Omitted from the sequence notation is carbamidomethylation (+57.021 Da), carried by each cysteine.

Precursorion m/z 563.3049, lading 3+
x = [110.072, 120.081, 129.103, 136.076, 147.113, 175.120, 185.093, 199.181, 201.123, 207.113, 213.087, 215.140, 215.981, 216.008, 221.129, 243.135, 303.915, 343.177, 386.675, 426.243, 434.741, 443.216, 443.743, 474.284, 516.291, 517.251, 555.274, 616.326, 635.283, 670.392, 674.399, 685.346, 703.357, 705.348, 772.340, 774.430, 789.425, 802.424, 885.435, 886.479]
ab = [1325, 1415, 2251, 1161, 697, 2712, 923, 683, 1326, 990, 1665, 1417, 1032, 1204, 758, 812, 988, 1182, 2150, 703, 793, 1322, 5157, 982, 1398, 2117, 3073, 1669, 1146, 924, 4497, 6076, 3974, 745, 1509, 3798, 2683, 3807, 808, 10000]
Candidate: RCTVVSVPDSLLWR
Estimated confidence: near certain, 99%
PTMs: only the fixed ones
Calculated monoisotopic mass: 1686.8876 Da
Mass error: +3.1 ppm
Share of listed intensity explained: 65%
Cleavages seen: 8 of 13
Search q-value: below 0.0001
Stretches of unproven order: R1-V4, S10-L11, L12-W13
Assigned peaks:
mz,ion
175.120,y1
185.093,internal-PD-CO
201.123,internal-TV
213.087,internal-PD
343.177,b6-H2O 2+
434.741,y7-H2O 2+
443.743,y7 2+
474.284,y3
517.251,b4
616.326,b5
674.399,y5
685.346,b6-H2O
703.357,b6
774.430,a7
789.425,y6
802.424,b7
886.479,y7

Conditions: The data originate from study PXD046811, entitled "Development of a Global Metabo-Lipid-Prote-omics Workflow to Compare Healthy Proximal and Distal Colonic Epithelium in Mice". The sample was sourced from Mus musculus. Conditions of this sample: genotype: wild type; health: healthy. Digestion: trypsin. Setup: Q Exactive HF-X, HCD.